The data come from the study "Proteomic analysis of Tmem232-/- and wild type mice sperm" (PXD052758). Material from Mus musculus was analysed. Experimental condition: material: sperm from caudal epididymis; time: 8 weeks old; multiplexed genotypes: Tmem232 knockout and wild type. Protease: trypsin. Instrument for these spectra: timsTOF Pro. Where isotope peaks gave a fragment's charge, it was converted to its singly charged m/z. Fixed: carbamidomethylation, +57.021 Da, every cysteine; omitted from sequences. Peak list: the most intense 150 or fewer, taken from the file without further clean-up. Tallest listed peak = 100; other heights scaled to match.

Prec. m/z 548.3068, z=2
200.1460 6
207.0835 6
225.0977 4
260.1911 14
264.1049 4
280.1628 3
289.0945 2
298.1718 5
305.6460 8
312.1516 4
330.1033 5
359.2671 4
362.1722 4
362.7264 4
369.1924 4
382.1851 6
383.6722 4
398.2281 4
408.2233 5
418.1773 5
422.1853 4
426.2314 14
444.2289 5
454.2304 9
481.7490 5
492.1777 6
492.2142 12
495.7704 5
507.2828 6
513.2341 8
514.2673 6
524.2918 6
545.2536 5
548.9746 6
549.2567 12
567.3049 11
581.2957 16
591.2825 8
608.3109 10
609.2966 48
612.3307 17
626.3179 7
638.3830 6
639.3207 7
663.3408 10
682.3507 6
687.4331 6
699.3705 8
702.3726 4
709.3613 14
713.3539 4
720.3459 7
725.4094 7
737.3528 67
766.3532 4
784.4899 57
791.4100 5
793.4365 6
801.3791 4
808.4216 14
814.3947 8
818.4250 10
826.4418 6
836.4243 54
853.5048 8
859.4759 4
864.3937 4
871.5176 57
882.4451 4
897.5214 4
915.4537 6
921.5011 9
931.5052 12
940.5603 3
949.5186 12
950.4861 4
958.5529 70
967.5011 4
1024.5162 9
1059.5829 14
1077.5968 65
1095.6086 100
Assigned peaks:
m/z 260.19: y2 +LK
m/z 359.27: y3 +V
m/z 687.43: y6 +TVQ
m/z 784.49: y7 +P
m/z 871.52: y8 +S
m/z 958.55: y9 +S
m/z 225.10: b2 +HS
m/z 609.30: b6
m/z 737.35: b7 +Q
m/z 836.42: b8 +V
m/z 949.52: b9 +L
m/z 853.50: y8-18
m/z 207.08: b2-18
m/z 492.21: b5-18
m/z 591.28: b6-18
m/z 931.51: b9-18
m/z 709.36: a7
m/z 1095.61: prec
m/z 426.23: int PTVQ
m/z 638.38: int PTVQVL
Possible identities: {"HSSPTVQVLK": 0.99}
Elemental formula: C48H82N14O15
Backbone bonds with an ion: 8 of 9
Precursor neutral mass: 1094.599 Da
Residues the ladder does not order: T5-V6